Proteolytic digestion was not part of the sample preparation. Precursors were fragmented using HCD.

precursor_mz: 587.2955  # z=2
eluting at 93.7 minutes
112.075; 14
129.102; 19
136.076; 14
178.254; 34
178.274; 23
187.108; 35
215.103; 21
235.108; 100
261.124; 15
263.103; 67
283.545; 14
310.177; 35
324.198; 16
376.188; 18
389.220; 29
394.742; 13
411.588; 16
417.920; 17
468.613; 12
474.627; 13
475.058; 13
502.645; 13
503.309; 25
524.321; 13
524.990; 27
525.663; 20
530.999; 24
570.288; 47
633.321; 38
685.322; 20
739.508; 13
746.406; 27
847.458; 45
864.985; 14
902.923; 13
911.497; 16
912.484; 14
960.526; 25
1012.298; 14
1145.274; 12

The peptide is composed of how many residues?
Length: 9 residues.

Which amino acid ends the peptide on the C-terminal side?
Residue: tyrosine (Y).

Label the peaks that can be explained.
imm Y 136.076, a2 235.108, b2 263.103, y2 310.177, b3 376.188, internal-PYK 389.220, y4 570.288, y5 685.322, y7 911.497

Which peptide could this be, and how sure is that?
* DFLLDPYKY | 99%

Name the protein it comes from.
Tyrosine-protein kinase BAZ1B (BAZ1B, Q9UIG0), residues 290 to 298.

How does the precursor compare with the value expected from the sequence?
With a calculated m/z of 587.2950, the error comes to +0.9 ppm.

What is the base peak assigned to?
What appears at m/z 235.108 is a2, namely the first 2 residues (DF), charge 1+, minus CO.